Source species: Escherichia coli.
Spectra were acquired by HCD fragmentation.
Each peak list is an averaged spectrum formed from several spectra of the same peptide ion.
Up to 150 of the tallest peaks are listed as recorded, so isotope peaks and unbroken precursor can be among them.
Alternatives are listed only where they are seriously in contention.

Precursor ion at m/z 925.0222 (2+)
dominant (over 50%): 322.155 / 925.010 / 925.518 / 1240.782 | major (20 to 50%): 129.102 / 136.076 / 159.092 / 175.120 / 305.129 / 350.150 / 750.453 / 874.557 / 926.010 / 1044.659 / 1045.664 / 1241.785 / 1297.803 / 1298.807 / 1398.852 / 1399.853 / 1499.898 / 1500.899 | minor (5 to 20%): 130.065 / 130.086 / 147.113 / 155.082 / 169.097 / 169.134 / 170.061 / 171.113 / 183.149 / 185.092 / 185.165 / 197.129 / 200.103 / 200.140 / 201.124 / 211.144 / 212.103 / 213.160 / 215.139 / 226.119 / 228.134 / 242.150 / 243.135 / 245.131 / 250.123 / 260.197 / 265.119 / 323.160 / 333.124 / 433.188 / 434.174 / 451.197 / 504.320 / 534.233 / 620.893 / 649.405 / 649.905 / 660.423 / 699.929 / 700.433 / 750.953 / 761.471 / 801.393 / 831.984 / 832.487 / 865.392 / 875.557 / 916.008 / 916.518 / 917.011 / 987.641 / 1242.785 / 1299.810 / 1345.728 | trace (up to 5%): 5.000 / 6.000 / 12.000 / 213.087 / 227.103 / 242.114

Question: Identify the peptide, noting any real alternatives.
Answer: WYTTGPVGLLTRPFIK 99%

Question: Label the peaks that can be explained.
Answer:
m/z 129.102: y1-H2O
m/z 130.086: y1-NH3
m/z 136.076: imm(Y)
m/z 147.113: y1
m/z 155.082: int. GP
m/z 159.092: imm(W)
m/z 169.134: int. PV-CO
m/z 171.113: int. GL
m/z 197.129: int. PV
m/z 215.139: int. LT
m/z 245.131: int. PF
m/z 260.197: y2
m/z 265.119: int. YT
m/z 322.155: a2
m/z 323.160: a2 iso1
m/z 350.150: b2
m/z 433.188: b3-H2O
m/z 451.197: b3
m/z 504.320: y4
m/z 534.233: b4-H2O
m/z 620.893: y11(2+)
m/z 649.405: y12(2+)
m/z 649.905: y12(2+) iso1
m/z 660.423: y5
m/z 699.929: y13(2+)
m/z 700.433: y13(2+) iso1
m/z 750.453: y14(2+)
m/z 750.953: y14(2+) iso1
m/z 761.471: y6
m/z 831.984: y15(2+)
m/z 832.487: y15(2+) iso1
m/z 874.557: y7
m/z 875.557: y7 iso1
m/z 916.518: p-NH3(2+)
m/z 917.011: p-NH3(2+) iso1
m/z 987.641: y8
m/z 1044.659: y9
m/z 1045.664: y9 iso1
m/z 1240.782: y11
m/z 1241.785: y11 iso1
m/z 1242.785: y11 iso2
m/z 1297.803: y12
m/z 1298.807: y12 iso1
m/z 1299.810: y12 iso2
m/z 1345.728: b12
m/z 1398.852: y13
m/z 1399.853: y13 iso1
m/z 1499.898: y14
m/z 1500.899: y14 iso1

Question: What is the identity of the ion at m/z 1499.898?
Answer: Peak m/z 1499.898 -> y14: the last 14 residues (TTGPVGLLTRPFIK), charge 1+.

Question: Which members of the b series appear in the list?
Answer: b2, b3 and b12.

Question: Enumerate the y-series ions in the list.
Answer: y1, y2, y4, y5, y6, y7, y8, y9, y11, y12, y13, y14 and y15.